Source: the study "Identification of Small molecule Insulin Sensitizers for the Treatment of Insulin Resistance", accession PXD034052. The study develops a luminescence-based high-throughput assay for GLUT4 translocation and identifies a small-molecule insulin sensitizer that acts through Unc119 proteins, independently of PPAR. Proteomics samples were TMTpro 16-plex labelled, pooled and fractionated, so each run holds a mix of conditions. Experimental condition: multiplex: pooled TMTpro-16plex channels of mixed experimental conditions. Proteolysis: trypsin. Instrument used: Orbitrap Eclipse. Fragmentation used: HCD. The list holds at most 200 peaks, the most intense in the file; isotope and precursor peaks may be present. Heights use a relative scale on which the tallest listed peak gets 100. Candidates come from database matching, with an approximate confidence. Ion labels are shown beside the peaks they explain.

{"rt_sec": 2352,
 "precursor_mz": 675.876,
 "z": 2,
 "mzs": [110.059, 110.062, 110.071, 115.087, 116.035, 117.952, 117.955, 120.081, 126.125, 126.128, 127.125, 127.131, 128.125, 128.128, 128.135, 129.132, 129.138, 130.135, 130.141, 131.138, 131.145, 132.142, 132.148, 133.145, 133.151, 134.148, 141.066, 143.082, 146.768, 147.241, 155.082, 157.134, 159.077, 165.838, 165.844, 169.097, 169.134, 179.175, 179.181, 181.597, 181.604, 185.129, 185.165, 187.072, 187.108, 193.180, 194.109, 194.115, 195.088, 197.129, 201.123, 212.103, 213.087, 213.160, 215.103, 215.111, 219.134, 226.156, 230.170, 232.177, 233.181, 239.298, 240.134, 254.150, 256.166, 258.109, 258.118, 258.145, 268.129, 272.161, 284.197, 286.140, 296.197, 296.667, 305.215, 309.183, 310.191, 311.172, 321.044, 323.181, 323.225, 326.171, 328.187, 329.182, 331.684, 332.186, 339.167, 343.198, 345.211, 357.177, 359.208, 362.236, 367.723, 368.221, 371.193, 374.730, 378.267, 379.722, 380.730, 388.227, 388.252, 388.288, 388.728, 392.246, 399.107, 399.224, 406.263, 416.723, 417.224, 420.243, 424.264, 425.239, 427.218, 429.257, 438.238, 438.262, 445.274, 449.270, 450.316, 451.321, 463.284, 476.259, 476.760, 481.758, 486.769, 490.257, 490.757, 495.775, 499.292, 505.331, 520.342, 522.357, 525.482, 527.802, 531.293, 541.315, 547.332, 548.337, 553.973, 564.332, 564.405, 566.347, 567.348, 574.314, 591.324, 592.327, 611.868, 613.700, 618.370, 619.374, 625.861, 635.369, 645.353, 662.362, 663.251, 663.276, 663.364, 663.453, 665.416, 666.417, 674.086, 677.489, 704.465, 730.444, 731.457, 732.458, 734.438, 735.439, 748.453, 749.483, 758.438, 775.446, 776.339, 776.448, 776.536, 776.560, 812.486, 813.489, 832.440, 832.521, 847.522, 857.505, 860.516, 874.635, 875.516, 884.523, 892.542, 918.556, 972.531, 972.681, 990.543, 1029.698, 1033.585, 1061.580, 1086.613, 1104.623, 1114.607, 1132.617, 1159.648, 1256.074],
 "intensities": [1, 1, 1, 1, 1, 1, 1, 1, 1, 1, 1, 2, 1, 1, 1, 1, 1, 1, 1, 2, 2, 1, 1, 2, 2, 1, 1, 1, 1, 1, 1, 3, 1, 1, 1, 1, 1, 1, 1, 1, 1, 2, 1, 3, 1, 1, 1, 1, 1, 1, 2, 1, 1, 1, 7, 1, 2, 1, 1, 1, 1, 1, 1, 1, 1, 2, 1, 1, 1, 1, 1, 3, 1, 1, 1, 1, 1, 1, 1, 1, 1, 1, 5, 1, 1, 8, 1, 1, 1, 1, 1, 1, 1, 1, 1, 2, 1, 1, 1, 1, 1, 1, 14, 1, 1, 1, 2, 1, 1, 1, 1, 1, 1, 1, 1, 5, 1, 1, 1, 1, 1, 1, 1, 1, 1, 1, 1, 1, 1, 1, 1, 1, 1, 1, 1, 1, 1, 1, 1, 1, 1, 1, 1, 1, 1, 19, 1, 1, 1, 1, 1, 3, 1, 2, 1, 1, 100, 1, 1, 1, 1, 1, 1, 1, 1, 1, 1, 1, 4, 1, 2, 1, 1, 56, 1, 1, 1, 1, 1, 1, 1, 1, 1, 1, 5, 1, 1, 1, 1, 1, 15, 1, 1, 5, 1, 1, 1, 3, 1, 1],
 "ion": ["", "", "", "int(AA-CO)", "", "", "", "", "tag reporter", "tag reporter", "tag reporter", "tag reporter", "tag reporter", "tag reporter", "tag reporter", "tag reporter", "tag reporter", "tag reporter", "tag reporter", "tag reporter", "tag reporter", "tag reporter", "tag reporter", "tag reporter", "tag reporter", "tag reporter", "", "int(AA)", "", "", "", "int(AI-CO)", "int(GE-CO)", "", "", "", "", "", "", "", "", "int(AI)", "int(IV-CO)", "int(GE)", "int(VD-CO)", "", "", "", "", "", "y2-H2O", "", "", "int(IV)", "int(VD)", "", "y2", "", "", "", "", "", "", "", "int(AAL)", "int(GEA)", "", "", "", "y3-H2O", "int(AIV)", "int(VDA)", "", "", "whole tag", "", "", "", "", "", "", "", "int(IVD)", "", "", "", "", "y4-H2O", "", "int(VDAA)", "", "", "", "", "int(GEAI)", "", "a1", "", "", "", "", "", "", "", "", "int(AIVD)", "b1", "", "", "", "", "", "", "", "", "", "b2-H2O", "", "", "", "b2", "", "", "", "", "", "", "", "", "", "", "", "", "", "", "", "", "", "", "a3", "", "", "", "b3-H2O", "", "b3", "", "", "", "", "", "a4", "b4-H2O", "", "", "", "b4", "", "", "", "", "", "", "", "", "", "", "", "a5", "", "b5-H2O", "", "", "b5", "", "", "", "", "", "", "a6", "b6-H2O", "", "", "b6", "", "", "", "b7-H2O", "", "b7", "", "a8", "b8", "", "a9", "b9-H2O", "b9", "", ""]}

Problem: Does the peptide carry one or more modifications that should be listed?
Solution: Yes, report a TMTpro tag on the N-terminus.

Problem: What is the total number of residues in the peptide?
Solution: Length: 11 residues.

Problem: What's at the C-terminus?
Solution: Serine, i.e. S.

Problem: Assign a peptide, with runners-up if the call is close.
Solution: [TMTpro]-TGEAIVDAALS
Assignment confidence: 99%
Could also be: none

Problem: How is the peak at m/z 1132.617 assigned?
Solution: m/z 1132.617 is labelled b9, which refers to the first 9 residues (TGEAIVDAA), charge 1+.

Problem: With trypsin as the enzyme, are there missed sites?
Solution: Count: 0.